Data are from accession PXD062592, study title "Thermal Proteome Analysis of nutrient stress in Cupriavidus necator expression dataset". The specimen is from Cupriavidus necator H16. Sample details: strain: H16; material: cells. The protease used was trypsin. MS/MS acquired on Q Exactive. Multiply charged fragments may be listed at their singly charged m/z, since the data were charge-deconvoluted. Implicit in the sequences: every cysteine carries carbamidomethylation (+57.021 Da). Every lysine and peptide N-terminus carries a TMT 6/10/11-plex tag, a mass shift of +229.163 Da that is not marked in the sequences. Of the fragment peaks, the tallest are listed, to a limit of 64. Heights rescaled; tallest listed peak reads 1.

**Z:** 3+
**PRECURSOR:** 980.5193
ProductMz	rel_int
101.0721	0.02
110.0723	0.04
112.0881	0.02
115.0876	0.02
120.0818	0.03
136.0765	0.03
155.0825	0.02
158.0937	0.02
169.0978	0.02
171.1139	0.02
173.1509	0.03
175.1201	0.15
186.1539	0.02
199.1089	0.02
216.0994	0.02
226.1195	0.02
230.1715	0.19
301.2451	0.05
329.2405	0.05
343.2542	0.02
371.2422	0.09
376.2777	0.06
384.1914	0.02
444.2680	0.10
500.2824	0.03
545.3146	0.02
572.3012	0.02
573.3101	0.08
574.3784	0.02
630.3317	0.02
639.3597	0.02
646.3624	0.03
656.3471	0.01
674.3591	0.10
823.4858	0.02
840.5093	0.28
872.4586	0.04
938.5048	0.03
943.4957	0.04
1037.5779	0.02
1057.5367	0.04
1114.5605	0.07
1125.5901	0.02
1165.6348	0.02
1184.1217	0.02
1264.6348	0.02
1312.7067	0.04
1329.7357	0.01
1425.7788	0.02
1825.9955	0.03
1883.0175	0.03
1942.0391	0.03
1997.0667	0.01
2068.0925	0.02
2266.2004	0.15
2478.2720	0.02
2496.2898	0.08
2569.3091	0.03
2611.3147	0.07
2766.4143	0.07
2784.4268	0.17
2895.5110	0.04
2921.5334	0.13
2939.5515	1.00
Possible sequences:
1. VDETPTANGPASQIFQVDALREPVR, probability 99%
Elemental formula: C125[13C]4H208N35[15N]O42
Matched intensity: 82%
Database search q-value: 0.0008
Species: Cupriavidus necator
Ions assigned: y1 = 175.12 | y3 = 371.24 | y4 = 500.28 | y7 = 840.51 | y11 = 1329.74 | y16 = 1826.00 | y17 = 1883.02 | y18 = 1997.07 | y19 = 2068.09 | y21 = 2266.20 | y22++ = 1184.12 | y23 = 2496.29 | y24 = 2611.31 | b1 = 329.24 | b2 = 444.27 | b3 = 573.31 | b4 = 674.36 | b6 = 872.46 | b7 = 943.50 | b8 = 1057.54 | b9 = 1114.56 | b22 = 2569.31 | y1-NH3 = 158.09 | y5-NH3 = 639.36 | y7-NH3 = 823.49 | y8-NH3 = 938.50 | y9-NH3 = 1037.58 | y10-NH3 = 1165.63 | y11-NH3 = 1312.71 | y12-NH3 = 1425.78 | y23-H2O = 2478.27 | b4-H2O = 656.35 | b11-H2O = 1264.63 | a1 = 301.25 | a3 = 545.31 | a4 = 646.36 | prec = 2939.55 | int GP = 155.08 | int PA = 169.10 | int TP-CO = 171.11 | int TP = 199.11 | int SQ = 216.10 | int GPA = 226.12 | int PTAN = 384.19 | imm(Q) = 101.07 | imm(R-NH3) = 112.09 | imm(F) = 120.08 | whole tag = 230.17